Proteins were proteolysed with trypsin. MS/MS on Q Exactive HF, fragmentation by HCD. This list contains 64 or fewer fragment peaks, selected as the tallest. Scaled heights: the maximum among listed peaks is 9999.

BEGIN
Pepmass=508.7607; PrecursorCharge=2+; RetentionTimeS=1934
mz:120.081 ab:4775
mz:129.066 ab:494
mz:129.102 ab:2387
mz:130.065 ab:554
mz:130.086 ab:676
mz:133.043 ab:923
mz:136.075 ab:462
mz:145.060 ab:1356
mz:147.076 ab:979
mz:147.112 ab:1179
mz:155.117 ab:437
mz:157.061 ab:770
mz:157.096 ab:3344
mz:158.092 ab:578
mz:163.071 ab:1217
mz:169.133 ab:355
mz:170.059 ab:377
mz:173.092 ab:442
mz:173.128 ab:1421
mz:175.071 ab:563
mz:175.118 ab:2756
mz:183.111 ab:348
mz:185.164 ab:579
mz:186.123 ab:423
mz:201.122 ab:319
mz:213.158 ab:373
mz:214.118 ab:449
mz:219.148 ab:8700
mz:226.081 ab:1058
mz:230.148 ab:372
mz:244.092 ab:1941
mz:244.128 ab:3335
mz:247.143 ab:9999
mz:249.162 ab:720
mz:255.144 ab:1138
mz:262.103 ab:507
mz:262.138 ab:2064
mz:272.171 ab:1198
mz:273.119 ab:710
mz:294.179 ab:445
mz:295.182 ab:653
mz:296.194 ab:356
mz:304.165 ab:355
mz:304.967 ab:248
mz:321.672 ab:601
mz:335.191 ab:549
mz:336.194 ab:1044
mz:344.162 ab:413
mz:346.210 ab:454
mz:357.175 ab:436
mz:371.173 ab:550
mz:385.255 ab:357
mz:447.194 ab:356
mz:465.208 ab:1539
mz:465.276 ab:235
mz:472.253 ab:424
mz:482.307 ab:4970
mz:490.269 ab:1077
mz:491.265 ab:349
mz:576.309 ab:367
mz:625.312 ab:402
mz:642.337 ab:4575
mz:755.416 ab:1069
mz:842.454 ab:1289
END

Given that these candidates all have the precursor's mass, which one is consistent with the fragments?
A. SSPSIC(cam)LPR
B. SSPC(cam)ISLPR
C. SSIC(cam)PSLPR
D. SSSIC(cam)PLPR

It's D: SSSIC(cam)PLPR.

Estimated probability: 0.99
Annotation: 133.04 imm(C(cam)), 147.08 a(2), 157.06 b(2)-H2O, 158.09 y(1)-NH3, 175.07 b(2), 175.12 y(1), 244.09 b(3)-H2O, 255.14 y(2)-NH3, 262.10 b(3), 272.17 y(2), 321.67 y(5)²⁺, 357.18 b(4)-H2O, 371.17 internal-IC(cam)P, 385.26 y(3), 465.28 y(4)-NH3, 482.31 y(4), 625.31 y(5)-NH3, 642.34 y(5), 755.42 y(6), 842.45 y(7)